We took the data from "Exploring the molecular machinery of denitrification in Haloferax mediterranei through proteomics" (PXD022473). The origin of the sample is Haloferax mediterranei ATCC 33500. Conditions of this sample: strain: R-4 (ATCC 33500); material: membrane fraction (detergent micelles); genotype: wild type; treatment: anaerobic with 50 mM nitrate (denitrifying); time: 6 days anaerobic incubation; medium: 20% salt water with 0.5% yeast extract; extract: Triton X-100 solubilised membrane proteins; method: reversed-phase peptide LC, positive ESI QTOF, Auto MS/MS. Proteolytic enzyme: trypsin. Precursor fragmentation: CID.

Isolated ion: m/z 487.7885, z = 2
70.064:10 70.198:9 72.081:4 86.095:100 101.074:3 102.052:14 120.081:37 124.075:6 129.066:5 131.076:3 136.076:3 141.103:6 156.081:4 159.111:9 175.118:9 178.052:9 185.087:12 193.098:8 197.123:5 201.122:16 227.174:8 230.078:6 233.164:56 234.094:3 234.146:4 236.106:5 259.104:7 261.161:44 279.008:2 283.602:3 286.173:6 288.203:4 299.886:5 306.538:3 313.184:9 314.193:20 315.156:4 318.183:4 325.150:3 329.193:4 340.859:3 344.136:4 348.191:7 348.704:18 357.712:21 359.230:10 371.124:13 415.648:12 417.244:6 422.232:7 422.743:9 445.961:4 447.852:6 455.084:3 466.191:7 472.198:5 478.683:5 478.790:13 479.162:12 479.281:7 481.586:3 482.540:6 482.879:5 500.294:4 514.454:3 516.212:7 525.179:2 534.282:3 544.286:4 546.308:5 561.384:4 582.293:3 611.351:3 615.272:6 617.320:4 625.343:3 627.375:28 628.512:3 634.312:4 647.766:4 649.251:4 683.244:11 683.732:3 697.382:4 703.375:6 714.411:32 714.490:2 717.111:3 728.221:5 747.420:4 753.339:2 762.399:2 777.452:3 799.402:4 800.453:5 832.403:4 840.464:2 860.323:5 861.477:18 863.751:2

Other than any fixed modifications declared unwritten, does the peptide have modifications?
None to report.

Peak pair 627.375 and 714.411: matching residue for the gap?
That is a gap of 87.036, so it matches serine (S) (residue mass 87.032).

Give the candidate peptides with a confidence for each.
1. LFSPLLER [fairly high, 85%]

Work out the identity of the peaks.
immonium P (70.064) | immonium L/I (86.095) | immonium F (120.081) | y1 (175.118) | internal LL (227.174) | a2 (233.164) | b2 (261.161) | y5^2 (314.193) | b3 (348.191) | y6-18^2 (348.704) | y6^2 (357.712) | y3 (417.244) | y7-18^2 (422.232) | y5 (627.375) | y6-17 (697.382) | y6 (714.411) | b7 (800.453) | y7 (861.477)

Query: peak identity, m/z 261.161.
Peak m/z 261.161 -> b2: the first 2 residues (LF), charge 1+.

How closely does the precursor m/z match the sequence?
Since the calculated m/z is 487.7871, the error works out to +2.8 ppm.

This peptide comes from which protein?
MBL fold metallo-hydrolase (gloB, I3R3E3), residues 110 to 117.